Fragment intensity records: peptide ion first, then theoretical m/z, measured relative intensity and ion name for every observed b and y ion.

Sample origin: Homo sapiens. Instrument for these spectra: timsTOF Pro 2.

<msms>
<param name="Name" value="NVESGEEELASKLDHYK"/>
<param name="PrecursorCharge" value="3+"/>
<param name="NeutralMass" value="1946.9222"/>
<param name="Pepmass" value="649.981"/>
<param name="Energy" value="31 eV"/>
<mass>214.119 310.176 343.161 430.193 445.740 447.235 481.259 537.801 562.262 602.322 616.257 666.843 675.346 731.365 745.300 759.875 803.391 803.441 819.884 867.913 874.342 890.473 917.447 961.510 987.427 1074.594 1203.637 1332.679</mass>
<intensity>10 8 15 15 11 21 9 19 2 21 4 11 9 7 8 23 51 2 10 100 10 20 9 10 4 18 6 6</intensity>
<ann>"b2" "y2" "b3" "b4" "y7^2+" "y3" "y8^2+" "y9^2+" "y4" "y10^2+" "b6" "y11^2+" "y5" "y12^2+" "b7" "y13^2+" "y14^2+" "y6" "b15^2+" "y15^2+" "b8" "y7" "y16^2+" "y8" "b9" "y9" "y10" "y11"</ann>
</msms>

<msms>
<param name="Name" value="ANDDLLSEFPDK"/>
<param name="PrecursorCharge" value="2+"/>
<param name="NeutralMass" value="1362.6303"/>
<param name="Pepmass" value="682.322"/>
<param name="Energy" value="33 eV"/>
<mass>262.140 301.114 359.193 416.141 506.261 529.225 635.304 642.309 722.336 835.420 858.384 948.504 1005.452 1063.531 1178.558 1292.600</mass>
<intensity>54 34 69 33 67 34 27 39 44 100 7 78 40 34 34 18</intensity>
<ann>"y2" "b3" "y3" "b4" "y4" "b5" "y5" "b6" "y6" "y7" "b8" "y8" "b9" "y9" "y10" "y11"</ann>
</msms>

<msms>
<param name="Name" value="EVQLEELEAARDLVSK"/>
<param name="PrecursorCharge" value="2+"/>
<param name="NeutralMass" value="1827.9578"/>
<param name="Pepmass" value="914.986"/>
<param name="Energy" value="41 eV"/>
<mass>234.145 333.213 357.177 446.297 470.261 561.324 599.304 717.425 728.346 788.462 841.430 859.500 970.473 988.542 1101.626 1112.547 1230.669 1268.648 1359.711 1496.759</mass>
<intensity>69 79 88 23 95 20 50 100 50 46 63 50 10 25 49 10 10 30 25 52</intensity>
<ann>"y2" "y3" "b3" "y4" "b4" "y5" "b5" "y6" "b6" "y7" "b7" "y8" "b8" "y9" "y10" "b10" "y11" "b11" "y12" "b13"</ann>
</msms>

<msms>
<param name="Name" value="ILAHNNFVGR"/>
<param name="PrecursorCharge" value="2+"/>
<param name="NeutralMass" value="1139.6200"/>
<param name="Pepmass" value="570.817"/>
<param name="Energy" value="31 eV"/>
<mass>232.140 298.213 331.209 435.271 478.277 549.314 592.320 706.363 810.426 843.422 909.494 914.459 966.516 1027.543</mass>
<intensity>43 27 18 24 33 40 38 51 16 42 24 100 38 18</intensity>
<ann>"y2" "b3" "y3" "b4" "y4" "b5" "y5" "y6" "b7" "y7" "b8" "y8" "b9" "y9"</ann>
</msms>